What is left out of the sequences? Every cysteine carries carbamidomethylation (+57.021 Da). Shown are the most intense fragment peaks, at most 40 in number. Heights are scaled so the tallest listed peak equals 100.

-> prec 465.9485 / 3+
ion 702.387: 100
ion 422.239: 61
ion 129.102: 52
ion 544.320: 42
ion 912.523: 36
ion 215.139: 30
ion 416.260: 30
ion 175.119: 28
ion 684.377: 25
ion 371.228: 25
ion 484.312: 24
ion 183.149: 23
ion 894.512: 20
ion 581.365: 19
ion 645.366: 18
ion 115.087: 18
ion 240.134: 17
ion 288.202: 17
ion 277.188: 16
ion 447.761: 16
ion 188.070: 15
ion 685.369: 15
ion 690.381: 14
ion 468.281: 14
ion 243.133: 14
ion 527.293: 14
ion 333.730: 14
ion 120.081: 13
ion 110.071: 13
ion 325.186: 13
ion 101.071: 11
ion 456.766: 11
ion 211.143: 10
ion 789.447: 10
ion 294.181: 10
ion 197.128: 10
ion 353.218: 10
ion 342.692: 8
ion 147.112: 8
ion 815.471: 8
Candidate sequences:
* LEKLPIGTQQIR	99%
Modified residues: none; Chemical formula: C62H110N18O18; Monoisotopic mass: 1394.8245 Da; Precursor mass error: -0.6 ppm; Explained intensity: 65%; Protein match: Collagen alpha-3(VI) chain (COL6A3, P12111); Location: 269-280; Organism: Homo sapiens; Observed mass: 1394.824 Da
Annotated peaks:
ion 702.387: 100 <y6>
ion 422.239: 61 <n/a>
ion 129.102: 52 <n/a>
ion 544.320: 42 <y4>
ion 912.523: 36 <y8>
ion 215.139: 30 <a2>
ion 416.260: 30 <y3>
ion 175.119: 28 <y1>
ion 684.377: 25 <y6-H2O>
ion 371.228: 25 <b3>
ion 484.312: 24 <b4>
ion 183.149: 23 <internal LP-CO>
ion 894.512: 20 <y8-H2O>
ion 581.365: 19 <b5>
ion 645.366: 18 <y5>
ion 115.087: 18 <n/a>
ion 240.134: 17 <n/a>
ion 288.202: 17 <y2>
ion 277.188: 16 <n/a>
ion 447.761: 16 <y8-H2O++>
ion 188.070: 15 <n/a>
ion 685.369: 15 <n/a>
ion 690.381: 14 <n/a>
ion 468.281: 14 <internal EKLP>
ion 243.133: 14 <b2>
ion 527.293: 14 <y4-NH3>
ion 333.730: 14 <n/a>
ion 120.081: 13 <n/a>
ion 110.071: 13 <n/a>
ion 325.186: 13 <n/a>
ion 101.071: 11 <Imm-Q>
ion 456.766: 11 <y8++>
ion 211.143: 10 <internal LP>
ion 789.447: 10 <n/a>
ion 294.181: 10 <n/a>
ion 197.128: 10 <n/a>
ion 353.218: 10 <b3-H2O>
ion 342.692: 8 <y6-H2O++>
ion 147.112: 8 <n/a>
ion 815.471: 8 <y7>

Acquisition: The sample originates from Homo sapiens. Conditions of this sample: material: lung tissue; clinical group: adjacent non-malignant lung tissue; method: nanoLC-MS/MS, Q Exactive Plus, data-dependent, label-free. Spectra were acquired by HCD fragmentation.